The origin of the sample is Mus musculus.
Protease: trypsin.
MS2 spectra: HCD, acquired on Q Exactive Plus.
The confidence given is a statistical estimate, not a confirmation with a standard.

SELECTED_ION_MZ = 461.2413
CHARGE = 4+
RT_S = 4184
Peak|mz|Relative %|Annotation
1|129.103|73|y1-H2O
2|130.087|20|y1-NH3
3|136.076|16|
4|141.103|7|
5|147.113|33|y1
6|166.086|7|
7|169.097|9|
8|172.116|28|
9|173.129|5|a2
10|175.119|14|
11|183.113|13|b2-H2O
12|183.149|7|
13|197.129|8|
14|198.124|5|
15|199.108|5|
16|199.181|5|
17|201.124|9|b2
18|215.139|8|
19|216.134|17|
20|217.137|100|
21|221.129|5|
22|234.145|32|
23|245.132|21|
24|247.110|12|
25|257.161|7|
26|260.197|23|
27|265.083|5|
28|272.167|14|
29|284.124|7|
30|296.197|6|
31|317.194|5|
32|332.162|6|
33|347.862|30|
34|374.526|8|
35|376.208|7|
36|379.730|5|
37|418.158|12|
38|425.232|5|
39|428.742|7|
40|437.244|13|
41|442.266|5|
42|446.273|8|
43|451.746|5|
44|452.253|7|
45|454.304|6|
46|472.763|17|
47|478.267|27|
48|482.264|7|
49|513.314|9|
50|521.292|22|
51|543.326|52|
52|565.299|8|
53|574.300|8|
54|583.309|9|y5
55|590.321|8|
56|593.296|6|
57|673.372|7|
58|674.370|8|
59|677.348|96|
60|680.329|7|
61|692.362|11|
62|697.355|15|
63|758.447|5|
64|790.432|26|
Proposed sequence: TVTVKEDQVMQQNPPK
Reliability: low, 50%
Also possible: EQIFRRFEQEMLSK via the M+1 peak - very low, 20%
Another sequence also explains some of the peaks.
Measured neutral mass: 1840.936 Da